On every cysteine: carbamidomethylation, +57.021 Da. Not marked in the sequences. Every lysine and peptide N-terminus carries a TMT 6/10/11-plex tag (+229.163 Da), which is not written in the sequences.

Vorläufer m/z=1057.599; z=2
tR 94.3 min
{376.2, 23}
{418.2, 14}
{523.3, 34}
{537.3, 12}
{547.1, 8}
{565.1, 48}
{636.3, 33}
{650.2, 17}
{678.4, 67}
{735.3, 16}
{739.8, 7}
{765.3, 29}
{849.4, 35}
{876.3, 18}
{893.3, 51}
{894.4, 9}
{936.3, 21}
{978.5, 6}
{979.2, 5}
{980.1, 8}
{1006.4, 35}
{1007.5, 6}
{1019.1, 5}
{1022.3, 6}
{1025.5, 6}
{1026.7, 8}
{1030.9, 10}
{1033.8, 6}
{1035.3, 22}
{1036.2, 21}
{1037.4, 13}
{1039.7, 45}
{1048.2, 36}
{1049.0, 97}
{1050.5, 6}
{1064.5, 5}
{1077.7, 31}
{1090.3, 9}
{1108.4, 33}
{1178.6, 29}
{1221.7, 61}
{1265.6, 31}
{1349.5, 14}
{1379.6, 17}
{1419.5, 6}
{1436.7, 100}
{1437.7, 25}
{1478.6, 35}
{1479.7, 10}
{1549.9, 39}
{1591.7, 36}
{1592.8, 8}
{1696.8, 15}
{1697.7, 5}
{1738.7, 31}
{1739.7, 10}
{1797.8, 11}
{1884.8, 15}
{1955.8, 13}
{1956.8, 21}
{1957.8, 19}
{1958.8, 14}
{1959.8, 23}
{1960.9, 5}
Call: STFIGNSTAIQELFK [0.99]
Mods: only the fixed ones | Formula: C91[13C]8H158N20[15N]2O28 | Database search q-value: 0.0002 | Observed mass: 2113.183 Da | Specificity: one end was not made by the enzyme
Fragment matches: y1 (376.2), y2 (523.3), y3 (636.3), y4 (765.3), y5 (893.3), y6 (1006.4), y7 (1077.7), y8 (1178.6), y9 (1265.6), y10 (1379.6), y11 (1436.7), y12 (1549.9), y13 (1696.8), y14 (1797.8), b2 (418.2), b3 (565.1), b4 (678.4), b5 (735.3), b6 (849.4), b7 (936.3), b9 (1108.4), b10 (1221.7), b11 (1349.5), b12 (1478.6), b13 (1591.7), b14 (1738.7), y11-NH3 (1419.5), b3-H2O (547.1), a3 (537.3), a4 (650.2), precursor-H2O++ (1049.0), y5 isotope (894.4), y6 isotope (1007.5), y11 isotope (1437.7), b12 isotope (1479.7), b13 isotope (1592.8), y13 isotope (1697.7), b14 isotope (1739.7)

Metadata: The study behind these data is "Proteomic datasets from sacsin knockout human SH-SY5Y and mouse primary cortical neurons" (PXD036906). Origin (species): Mus musculus. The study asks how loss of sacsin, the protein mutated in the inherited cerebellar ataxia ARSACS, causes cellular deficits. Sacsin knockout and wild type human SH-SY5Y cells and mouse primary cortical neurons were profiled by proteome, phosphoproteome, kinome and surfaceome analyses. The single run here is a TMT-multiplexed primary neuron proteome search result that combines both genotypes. Proteins were digested with trypsin. Fragmentation by CID. Fragment tolerance: 0.5 m/z.